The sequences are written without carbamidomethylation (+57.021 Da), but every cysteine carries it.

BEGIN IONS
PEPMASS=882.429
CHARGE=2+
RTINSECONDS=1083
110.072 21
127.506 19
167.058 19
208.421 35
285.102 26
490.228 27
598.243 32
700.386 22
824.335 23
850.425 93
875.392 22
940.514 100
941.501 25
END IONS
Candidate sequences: {"HM[Oxidation]QANPEPPKKNNDK": "90%"}
Formula: C73H118N24O25S
Monoisotopic mass: 1762.8421 Da
Bonds covered: 4 of 14
Protein match: Ras suppressor protein 1 (RSU1, Q15404)
Position in protein: 249-263
Explained peaks:
y8+	940.51
prec-CH4SO++	850.43
b5+	598.24
y4+	490.23
b2+	285.10
b7+	824.34
H immonium	110.07

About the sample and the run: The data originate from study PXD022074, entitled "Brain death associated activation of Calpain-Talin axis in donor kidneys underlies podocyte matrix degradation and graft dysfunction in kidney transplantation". Organism: Homo sapiens. Recorded for this sample: run type: fraction series; material: kidney cortex biopsy, pooled; fraction: gel slice 17. Digestion was done with trypsin. Acquisition was done on Q Exactive HF.